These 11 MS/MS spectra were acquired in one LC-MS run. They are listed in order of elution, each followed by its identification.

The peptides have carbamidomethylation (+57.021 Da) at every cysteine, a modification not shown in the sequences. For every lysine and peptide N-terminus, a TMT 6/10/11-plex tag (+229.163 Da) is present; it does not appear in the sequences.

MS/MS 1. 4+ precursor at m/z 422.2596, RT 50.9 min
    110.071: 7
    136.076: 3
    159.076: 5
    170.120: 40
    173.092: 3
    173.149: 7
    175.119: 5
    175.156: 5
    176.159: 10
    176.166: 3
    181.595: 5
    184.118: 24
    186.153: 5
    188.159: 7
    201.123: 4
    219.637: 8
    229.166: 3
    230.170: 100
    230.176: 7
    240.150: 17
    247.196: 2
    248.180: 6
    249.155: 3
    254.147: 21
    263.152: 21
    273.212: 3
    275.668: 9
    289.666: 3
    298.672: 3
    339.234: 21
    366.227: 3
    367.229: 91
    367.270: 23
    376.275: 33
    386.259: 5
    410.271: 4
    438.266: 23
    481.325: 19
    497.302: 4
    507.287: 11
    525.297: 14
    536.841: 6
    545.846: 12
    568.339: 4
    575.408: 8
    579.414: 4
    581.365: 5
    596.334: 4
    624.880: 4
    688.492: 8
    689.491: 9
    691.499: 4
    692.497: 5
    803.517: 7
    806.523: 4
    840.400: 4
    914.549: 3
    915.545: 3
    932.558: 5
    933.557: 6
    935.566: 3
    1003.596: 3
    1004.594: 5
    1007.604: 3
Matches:
#1 HASAEDIKK	firm, 99%
Formula: C66[13C]12H131N16[15N]3O21 | Precursor mass error: +0.7 ppm | Bonds covered: 8 of 8 | Measured neutral mass: 1685.009 Da
Fragment ions:
- y1, 376.275
- y2(2+), 367.270
- y4(2+), 481.325
- y5(2+), 545.846
- y6(2+), 581.365
- y7(2+), 624.880
- b1, 367.229
- b1(2+), 184.118
- b2, 438.266
- b2(2+), 219.637
- b3, 525.297
- b3(2+), 263.152
- b4, 596.334
- b4(2+), 298.672
- b6, 840.400
- y5-H2O(2+), 536.841
- b3-H2O, 507.287
- b3-H2O(2+), 254.147
- b4-H2O(2+), 289.666
- a1, 339.234
- a2, 410.271
- a3, 497.302
- a4, 568.339
- int AS, 159.076
- Imm-H, 110.071
- intact tag, 230.170

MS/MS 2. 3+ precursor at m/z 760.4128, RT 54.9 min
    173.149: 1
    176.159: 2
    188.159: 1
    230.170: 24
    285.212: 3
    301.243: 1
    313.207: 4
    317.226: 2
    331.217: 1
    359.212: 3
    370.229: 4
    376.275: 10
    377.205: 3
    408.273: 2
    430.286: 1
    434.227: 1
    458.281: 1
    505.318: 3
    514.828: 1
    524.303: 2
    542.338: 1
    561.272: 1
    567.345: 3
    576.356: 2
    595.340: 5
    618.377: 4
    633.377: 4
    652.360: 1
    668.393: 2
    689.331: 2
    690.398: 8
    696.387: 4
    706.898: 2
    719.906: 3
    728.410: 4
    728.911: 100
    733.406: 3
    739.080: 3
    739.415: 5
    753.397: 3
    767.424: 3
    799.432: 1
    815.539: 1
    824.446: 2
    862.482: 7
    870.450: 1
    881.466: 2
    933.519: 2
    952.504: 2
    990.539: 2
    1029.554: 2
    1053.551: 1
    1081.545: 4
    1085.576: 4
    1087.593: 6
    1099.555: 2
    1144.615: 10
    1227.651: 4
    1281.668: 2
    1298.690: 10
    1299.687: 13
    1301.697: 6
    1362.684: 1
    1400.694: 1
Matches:
#1 EVKPGSM[Oxidation]GGQTDGGQK	good, 90%
Formula: C87[13C]12H166N23[15N]3O32S | Precursor mass error: -1.3 ppm | Bonds covered: 6 of 15 | Measured neutral mass: 2278.217 Da
Fragment ions:
- y1, 376.275
- y4, 618.377
- y5, 733.406
- b1, 359.212
- b2, 458.281
- b3, 815.539
- b3(2+), 408.273
- y13-CH4SO, 1400.694
- y15-NH3(2+), 952.504
- a1, 331.217
- a2, 430.286
- prec-CH4SO(3+), 739.080
- intact tag, 230.170
- prec-CH4SO(3+) 13C, 739.415
Likely co-fragmented peptide: M[Oxidation]GPGATAGGAEK/2 at m/z 760.91, with b2 434.227, y2 505.318, y3 576.356, y4 633.377, y5 690.398, y7 862.482, y8 933.519, y9 990.539, y10 1087.593, y11 1144.615

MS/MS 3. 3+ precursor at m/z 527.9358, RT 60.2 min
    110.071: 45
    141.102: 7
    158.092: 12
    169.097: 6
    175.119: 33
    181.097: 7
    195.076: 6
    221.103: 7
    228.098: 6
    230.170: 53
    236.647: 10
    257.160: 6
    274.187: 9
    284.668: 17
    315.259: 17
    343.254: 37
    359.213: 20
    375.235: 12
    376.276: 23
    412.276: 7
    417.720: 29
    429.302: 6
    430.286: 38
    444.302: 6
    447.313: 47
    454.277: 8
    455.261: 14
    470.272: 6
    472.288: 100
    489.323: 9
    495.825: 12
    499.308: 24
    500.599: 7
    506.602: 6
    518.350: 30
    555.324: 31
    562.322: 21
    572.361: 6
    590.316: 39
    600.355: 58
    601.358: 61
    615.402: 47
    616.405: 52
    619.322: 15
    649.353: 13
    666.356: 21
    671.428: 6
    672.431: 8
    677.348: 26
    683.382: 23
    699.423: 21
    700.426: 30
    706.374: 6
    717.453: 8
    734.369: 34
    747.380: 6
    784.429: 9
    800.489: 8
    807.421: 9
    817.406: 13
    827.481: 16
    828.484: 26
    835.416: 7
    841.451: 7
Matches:
#1 ISCSGTQM[Oxidation]PTVR	firm, 99%
Formula: C61[13C]4H113N18[15N]O22S2 | Precursor mass error: +0.1 ppm | Bonds covered: 11 of 11 | Measured neutral mass: 1580.786 Da
Fragment ions:
- y1, 175.119
- y2, 274.187
- y3, 375.235
- y4, 472.288
- y4(2+), 236.647
- y5, 619.322
- y6, 747.380
- b1, 343.254
- b2, 430.286
- b3, 590.316
- b4, 677.348
- b5, 734.369
- b6, 835.416
- y1-NH3, 158.092
- y2-NH3, 257.160
- y4-H2O, 454.277
- y4-NH3, 455.261
- y5-CH4SO, 555.324
- y6-CH4SO, 683.382
- y7-CH4SO, 784.429
- y8-CH4SO, 841.451
- b2-H2O, 412.276
- b6-H2O, 817.406
- a1, 315.259
- a3, 562.322
- a4, 649.353
- a5, 706.374
- a6, 807.421
- prec-CH4SO(3+), 506.602
- intact tag, 230.170

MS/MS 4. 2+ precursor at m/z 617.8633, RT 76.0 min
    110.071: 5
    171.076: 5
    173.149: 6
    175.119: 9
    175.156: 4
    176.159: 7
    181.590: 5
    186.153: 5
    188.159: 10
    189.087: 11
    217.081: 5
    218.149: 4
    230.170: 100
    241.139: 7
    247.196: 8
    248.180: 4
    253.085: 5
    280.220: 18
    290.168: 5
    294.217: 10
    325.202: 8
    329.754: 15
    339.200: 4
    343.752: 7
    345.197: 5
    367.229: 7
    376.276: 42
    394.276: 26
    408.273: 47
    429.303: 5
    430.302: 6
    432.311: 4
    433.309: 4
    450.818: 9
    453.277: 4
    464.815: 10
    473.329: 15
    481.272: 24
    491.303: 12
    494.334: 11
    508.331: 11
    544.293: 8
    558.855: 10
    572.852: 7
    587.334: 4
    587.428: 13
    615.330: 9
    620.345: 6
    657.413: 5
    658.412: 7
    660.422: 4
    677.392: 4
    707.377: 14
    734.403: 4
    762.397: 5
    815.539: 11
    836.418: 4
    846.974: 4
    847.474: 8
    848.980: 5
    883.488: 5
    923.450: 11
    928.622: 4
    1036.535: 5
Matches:
#1 DAQAFPK	good, 90%
Formula: C51[13C]8H93N11[15N]2O15 | Precursor mass error: -0.2 ppm | Bonds covered: 5 of 6 | Measured neutral mass: 1233.712 Da
Fragment ions:
- y1, 376.276
- y2, 473.329
- b1, 345.197
- b3, 544.293
- b4, 615.330
- b5, 762.397
- a4, 587.334
- a5, 734.403
- intact tag, 230.170

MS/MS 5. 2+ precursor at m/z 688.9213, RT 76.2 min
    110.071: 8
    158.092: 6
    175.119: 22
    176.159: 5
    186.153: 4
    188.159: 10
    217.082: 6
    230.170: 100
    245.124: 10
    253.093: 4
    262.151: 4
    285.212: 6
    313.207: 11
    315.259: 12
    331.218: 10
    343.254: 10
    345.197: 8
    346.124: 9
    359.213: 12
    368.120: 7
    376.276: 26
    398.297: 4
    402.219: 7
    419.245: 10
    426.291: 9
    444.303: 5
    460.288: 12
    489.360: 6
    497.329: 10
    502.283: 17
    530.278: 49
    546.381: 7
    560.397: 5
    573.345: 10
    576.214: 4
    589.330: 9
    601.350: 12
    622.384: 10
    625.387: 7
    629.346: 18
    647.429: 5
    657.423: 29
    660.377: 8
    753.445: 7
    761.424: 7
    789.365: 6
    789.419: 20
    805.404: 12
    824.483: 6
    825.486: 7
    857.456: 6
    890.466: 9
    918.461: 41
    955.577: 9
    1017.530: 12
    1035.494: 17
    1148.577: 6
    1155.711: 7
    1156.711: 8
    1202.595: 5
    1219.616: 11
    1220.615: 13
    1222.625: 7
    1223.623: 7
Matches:
#1 M[Oxidation]LAQQAIK	good, 90%
Formula: C55[13C]8H111N13[15N]2O16S | Precursor mass error: +1.3 ppm | Bonds covered: 3 of 7 | Measured neutral mass: 1375.828 Da
Fragment ions:
- y1, 376.276
- y2, 489.360
- y3, 560.397
- b2-CH4SO, 426.291
- b3-CH4SO, 497.329
- b4-CH4SO, 625.387
- b5-CH4SO, 753.445
- b6-CH4SO, 824.483
- intact tag, 230.170

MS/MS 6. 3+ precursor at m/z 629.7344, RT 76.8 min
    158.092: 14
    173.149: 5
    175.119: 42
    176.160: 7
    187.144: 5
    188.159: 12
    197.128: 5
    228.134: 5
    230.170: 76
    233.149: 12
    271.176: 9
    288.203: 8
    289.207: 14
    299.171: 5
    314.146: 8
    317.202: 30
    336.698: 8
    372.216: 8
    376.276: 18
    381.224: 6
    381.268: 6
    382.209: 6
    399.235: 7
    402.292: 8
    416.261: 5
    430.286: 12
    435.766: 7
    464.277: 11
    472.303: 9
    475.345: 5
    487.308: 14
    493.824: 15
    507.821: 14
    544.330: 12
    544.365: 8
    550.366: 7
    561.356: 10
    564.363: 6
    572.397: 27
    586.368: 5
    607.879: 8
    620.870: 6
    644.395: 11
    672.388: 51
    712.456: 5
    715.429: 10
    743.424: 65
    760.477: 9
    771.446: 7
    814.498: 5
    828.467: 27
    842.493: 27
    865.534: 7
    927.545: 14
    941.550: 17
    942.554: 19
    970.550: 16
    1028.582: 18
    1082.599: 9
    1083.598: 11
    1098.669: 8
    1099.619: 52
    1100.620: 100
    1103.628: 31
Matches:
#1 TTKPGAISTPVK	good, 90%
Formula: C77[13C]12H154N17[15N]3O23 | Precursor mass error: +0.2 ppm | Bonds covered: 8 of 11 | Measured neutral mass: 1886.181 Da
Fragment ions:
- y1, 376.276
- y2, 475.345
- y3, 572.397
- y5, 760.477
- y9, 1098.669
- b5(2+), 472.303
- b6(2+), 507.821
- b7(2+), 564.363
- b8(2+), 607.879
- intact tag, 230.170

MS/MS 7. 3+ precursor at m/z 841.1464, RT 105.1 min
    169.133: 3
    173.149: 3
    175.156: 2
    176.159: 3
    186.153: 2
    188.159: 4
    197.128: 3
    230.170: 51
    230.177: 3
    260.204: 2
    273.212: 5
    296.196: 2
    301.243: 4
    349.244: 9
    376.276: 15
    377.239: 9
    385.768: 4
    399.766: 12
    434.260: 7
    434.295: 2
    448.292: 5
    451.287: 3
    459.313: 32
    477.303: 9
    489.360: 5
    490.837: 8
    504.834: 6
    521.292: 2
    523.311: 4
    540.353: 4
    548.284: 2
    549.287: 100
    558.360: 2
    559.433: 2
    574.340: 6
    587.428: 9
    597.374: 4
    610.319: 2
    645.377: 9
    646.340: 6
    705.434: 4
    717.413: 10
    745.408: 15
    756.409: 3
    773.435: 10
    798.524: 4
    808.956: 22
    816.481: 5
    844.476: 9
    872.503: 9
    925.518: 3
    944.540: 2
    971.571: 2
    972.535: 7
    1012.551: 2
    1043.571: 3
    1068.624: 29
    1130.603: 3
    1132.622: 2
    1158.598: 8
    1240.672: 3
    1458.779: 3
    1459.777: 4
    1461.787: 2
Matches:
#1 KPNPLANTNTSGYSELK	good, 90%
Formula: C103[13C]12H188N25[15N]3O34 | Precursor mass error: +0.7 ppm | Bonds covered: 11 of 16 | Species: Sus scrofa | Measured neutral mass: 2520.417 Da
Fragment ions:
- y1, 376.276
- y2, 489.360
- y4, 705.434
- y6, 925.518
- y7, 1012.551
- b1, 587.428
- b3, 798.524
- b3(2+), 399.766
- b4(2+), 448.292
- b5(2+), 504.834
- b6(2+), 540.353
- b7(2+), 597.374
- a1, 559.433
- intact tag, 230.170
Likely co-fragmented peptide: FGDPVVQADM[Oxidation]K/2 at m/z 840.96, with b2 434.260, y2 523.311, b3 549.287, b4 646.340, b5 745.408, b6 844.476, b7 972.535, b8 1043.571, y8 1132.622, b9 1158.598

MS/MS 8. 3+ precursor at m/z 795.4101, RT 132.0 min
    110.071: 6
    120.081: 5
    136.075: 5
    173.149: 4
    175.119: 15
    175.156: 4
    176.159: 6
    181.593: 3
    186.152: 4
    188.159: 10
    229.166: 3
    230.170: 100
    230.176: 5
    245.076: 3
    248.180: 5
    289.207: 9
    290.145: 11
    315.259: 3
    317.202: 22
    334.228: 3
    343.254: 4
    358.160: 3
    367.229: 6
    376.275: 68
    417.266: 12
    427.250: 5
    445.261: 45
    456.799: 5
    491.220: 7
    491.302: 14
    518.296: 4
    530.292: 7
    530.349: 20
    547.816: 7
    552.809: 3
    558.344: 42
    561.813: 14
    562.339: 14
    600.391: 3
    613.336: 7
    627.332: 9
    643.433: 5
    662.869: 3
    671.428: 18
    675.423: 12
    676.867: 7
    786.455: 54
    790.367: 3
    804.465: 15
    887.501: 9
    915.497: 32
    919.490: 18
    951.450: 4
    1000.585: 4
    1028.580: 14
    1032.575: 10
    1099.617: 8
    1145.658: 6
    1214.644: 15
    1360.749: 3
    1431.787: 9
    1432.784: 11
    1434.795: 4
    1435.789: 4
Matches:
#1 DKEFGSMVLELNASDDR	good, 90%
Formula: C96[13C]8H168N24[15N]2O35S | Precursor mass error: -0.4 ppm | Bonds covered: 7 of 16 | Measured neutral mass: 2383.208 Da
Fragment ions:
- y1, 175.119
- y2, 290.145
- y7, 790.367
- b5(2+), 518.296
- b6(2+), 561.813
- b7(2+), 627.332
- b8(2+), 676.867
- b6-H2O(2+), 552.809
- a1, 317.202
- Imm-F, 120.081
- intact tag, 230.170
Likely co-fragmented peptide: SQLIDELADK/2 at m/z 795.46, with y1 376.275, b2 445.261, y2 491.302, b3 558.344, y3 562.339, b4 671.428, y4 675.423, b5 786.455, y5 804.465, b6 915.497, y6 919.490, b7 1028.580, y7 1032.575, b8 1099.617, y8 1145.658, b9 1214.644

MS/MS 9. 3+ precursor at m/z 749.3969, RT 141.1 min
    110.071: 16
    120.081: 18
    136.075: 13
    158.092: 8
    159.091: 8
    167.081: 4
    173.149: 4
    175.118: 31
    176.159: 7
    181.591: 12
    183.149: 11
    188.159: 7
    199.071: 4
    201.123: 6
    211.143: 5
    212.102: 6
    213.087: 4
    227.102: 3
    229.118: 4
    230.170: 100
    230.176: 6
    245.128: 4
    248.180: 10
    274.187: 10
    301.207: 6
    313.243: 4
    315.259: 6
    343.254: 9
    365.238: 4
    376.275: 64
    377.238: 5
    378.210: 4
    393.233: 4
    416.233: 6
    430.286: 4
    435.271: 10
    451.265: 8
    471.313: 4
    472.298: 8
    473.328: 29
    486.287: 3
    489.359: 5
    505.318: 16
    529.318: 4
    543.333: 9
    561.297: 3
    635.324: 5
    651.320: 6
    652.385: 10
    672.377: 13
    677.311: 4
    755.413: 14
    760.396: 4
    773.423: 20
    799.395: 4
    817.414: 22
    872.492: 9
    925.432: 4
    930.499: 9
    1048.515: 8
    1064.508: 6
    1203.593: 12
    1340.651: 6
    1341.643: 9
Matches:
#1 IEAETVESDILGAQGTEVR	firm, 99%
Formula: C92[13C]4H161N24[15N]O36 | Precursor mass error: +2.1 ppm | Bonds covered: 13 of 18 | Measured neutral mass: 2245.169 Da
Fragment ions:
- y1, 175.118
- y2, 274.187
- y5, 561.297
- y7, 760.396
- y8, 817.414
- y9, 930.499
- b1, 343.254
- b2, 472.298
- b3, 543.333
- b4, 672.377
- b5, 773.423
- b6, 872.492
- b9, 1203.593
- y1-NH3, 158.092
- b5-H2O, 755.413
- a1, 315.259
- intact tag, 230.170

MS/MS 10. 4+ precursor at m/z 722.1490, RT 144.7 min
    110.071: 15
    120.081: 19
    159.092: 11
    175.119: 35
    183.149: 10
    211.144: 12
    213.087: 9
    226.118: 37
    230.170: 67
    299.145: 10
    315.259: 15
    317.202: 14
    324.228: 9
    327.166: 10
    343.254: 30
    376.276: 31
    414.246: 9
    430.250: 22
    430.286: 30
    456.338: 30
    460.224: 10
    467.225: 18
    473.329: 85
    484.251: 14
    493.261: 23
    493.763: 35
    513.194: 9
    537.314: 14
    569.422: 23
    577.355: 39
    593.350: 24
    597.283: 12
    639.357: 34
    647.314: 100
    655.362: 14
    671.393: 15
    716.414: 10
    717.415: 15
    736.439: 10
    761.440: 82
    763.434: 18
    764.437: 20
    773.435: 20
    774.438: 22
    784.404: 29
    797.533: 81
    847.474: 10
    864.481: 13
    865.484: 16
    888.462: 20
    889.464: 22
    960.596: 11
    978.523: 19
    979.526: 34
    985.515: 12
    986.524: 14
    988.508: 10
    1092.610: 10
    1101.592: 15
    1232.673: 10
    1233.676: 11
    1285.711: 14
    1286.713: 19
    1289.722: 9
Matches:
#1 AEPQEFQASPLLLPAPTQVPQPAAR	good, 90%
Formula: C128[13C]4H210N33[15N]O38 | Precursor mass error: +0.7 ppm | Bonds covered: 7 of 24 | Measured neutral mass: 2884.567 Da
Fragment ions:
- y1, 175.119
- y4, 414.246
- y6, 639.357
- y12, 1232.673
- b2, 430.250
- b4, 655.362
- b5, 784.404
- Imm-F, 120.081
- intact tag, 230.170
- y12 13C, 1233.676

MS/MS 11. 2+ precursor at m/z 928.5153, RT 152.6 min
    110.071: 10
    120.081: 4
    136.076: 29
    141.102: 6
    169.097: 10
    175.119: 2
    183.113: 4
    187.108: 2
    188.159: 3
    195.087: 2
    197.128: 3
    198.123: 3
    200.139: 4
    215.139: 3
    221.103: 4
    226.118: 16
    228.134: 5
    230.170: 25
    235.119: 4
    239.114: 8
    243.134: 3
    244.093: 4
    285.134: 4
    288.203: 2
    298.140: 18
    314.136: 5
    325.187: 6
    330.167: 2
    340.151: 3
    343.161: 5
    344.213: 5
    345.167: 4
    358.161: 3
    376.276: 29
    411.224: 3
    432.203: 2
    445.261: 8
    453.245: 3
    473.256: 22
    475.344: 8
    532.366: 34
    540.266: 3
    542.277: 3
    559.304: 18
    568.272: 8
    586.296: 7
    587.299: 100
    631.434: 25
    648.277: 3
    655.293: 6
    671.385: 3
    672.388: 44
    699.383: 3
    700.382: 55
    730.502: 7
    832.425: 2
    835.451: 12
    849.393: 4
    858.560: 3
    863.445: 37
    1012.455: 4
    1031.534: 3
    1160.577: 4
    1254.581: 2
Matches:
#1 DNFENYIEIIK	good, 85%
Formula: C80[13C]8H136N16[15N]2O25 | Precursor mass error: +1.5 ppm | Bonds covered: 4 of 10 | Measured neutral mass: 1855.016 Da
Fragment ions:
- y1, 376.276
- b5, 849.393
- b6, 1012.455
- b8, 1254.581
- Imm-F, 120.081
- Imm-Y, 136.076
- intact tag, 230.170
Likely co-fragmented peptide: GGENIYPAELEDFFHTHPQVQDVQVVGVK/4 at m/z 928.49, with b2 344.213, b3 473.256, y2 475.344, y3 532.366, b4 587.299, y4 631.434, b5 700.382, y5 730.502, y6 858.560, b6 863.445, b8 1031.534, b9 1160.577

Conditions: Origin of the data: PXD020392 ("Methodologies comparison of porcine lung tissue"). The sample comes from Sus scrofa domesticus. The study compares lung proteomes of control pigs and pigs that breathed hydrogen sulfide, using this as a test case for MS2, SPS-MS3 and real-time-search MS3 acquisition of TMT-labelled peptides. All conditions are pooled in one TMT 11-plex, so each run holds a mix of control and H2S samples and differs only in acquisition method. The sample: material: lung tissue; tmt mix: control and hydrogen sulfide inhalation lung samples; fraction: fraction 4. enzyme=trypsin. MS/MS on Orbitrap Fusion Lumos, fragmentation by HCD.